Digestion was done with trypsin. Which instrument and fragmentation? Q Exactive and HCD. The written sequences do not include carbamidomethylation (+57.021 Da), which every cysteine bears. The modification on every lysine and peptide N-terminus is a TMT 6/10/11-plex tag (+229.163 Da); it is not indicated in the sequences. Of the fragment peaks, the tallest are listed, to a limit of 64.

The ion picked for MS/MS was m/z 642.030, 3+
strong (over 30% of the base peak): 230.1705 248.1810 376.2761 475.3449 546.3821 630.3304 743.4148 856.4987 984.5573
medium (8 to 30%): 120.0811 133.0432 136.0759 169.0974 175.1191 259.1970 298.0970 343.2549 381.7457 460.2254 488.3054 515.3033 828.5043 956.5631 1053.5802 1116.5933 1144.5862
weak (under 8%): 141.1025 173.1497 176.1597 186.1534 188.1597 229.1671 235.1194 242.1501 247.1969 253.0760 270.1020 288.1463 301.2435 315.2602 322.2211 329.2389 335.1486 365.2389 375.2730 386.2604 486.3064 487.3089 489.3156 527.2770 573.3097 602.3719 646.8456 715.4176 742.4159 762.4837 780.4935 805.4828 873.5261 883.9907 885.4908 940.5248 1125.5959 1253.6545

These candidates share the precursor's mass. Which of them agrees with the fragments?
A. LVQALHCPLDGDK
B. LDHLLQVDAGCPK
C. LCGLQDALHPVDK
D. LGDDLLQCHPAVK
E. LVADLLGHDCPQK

Choice D, LGDDLLQCHPAVK. How many b and y ions match? 2 for A, 2 for B, 2 for C, 13 for D and 2 for E.

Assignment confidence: 99%
Interpreted peaks: 133.0432 immonium C(cam); 141.1025 internal PA-CO; 169.0974 internal PA; 230.1705 intact tag; 235.1194 internal HP; 242.1501 internal LQ; 270.1020 internal CH-CO; 298.0970 internal CH; 315.2602 a1; 322.2211 y4^2; 343.2549 b1; 376.2761 y1; 475.3449 y2; 487.3089 a3; 515.3033 b3; 546.3821 y3; 630.3304 b4; 715.4176 a5; 743.4148 b5; 780.4935 y5; 828.5043 a6; 856.4987 b6; 940.5248 y6; 956.5631 a7; 984.5573 b7; 1116.5933 a8; 1144.5862 b8